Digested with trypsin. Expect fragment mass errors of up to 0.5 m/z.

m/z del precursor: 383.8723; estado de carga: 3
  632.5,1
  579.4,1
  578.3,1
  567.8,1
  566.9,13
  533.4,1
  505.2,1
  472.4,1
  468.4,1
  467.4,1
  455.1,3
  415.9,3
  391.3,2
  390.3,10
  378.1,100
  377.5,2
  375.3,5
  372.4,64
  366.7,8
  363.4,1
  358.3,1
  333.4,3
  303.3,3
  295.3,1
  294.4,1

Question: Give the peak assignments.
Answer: y(3) 303.3, y(4) 390.3, y(6) 2+ 333.4, y(8) 2+ 455.1, p-H2O 3+ 378.1, y(4) iso1 391.3

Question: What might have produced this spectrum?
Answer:
- QLKDFQSGAR	confident